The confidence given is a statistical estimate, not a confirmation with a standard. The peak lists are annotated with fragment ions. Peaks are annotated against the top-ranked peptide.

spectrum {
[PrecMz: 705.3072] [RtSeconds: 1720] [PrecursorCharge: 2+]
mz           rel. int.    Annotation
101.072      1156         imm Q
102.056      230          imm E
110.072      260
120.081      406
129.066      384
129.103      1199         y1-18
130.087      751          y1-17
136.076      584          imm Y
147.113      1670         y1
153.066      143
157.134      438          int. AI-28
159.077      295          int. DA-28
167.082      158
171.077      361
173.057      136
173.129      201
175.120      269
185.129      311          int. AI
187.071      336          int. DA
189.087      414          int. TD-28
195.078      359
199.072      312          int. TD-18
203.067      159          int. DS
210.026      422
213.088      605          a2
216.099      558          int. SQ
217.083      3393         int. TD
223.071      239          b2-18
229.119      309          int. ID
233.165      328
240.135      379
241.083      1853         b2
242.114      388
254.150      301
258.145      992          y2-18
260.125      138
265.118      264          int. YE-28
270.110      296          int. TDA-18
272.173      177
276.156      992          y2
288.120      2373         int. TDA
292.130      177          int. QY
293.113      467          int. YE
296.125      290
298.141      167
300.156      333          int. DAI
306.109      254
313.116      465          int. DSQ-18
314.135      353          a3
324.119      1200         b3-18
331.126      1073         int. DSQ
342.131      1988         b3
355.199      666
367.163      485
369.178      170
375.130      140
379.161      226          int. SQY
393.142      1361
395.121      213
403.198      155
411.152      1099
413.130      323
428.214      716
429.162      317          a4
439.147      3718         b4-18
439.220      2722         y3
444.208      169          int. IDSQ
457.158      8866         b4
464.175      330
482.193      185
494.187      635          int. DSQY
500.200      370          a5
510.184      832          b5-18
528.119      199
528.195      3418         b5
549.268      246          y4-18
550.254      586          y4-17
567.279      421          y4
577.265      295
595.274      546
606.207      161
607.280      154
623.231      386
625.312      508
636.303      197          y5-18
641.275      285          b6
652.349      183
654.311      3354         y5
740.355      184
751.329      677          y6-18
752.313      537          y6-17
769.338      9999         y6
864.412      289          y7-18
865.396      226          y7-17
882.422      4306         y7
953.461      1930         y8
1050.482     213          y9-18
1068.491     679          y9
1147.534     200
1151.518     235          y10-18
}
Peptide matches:
1) (-17.03)-QETDAIDSQYEK (confidence 99%)
Modifications: cyclisation to pyroglutamate on the N-terminus
Calculated monoisotopic mass: 1408.5994 Da
Intensity explained: 83%
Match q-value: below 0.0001

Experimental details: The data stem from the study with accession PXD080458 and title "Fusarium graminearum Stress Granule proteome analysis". The sample derives from Fusarium graminearum. Sample details: extract: stress granule-enriched fraction. Proteolysis was carried out with trypsin. Data were collected on Q Exactive.